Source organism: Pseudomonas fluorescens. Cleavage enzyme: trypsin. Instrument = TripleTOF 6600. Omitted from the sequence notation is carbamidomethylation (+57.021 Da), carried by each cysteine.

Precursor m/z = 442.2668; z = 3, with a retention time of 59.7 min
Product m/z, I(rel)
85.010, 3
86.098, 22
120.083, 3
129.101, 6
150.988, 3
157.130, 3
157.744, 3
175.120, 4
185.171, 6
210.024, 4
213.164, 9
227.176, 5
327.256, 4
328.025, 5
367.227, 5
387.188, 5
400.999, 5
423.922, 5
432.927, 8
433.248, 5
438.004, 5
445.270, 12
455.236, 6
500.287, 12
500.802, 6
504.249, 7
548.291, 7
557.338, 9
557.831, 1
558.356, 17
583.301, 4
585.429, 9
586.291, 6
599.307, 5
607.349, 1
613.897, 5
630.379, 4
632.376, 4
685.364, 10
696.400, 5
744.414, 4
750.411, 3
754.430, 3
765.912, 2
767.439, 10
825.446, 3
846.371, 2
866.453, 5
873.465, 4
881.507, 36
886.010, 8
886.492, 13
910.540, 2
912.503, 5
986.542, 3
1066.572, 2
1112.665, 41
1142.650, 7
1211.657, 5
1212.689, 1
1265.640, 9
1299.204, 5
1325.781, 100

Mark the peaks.
y4	445.270
y5	558.356
y7	744.414
y8	873.465
y9	986.542
b6	696.400
b7	767.439
y1-H2O	129.101
y10-NH3	1066.572
b7-NH3	750.411
immonium L/I	86.098

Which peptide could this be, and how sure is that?
* IKPLEDALVQAK [99%]

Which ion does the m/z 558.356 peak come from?
Ion: y5. m/z: 558.356. Corresponds to the last 5 residues (LVQAK), charge 1+.

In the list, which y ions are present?
y4, y5, y7, y8 and y9.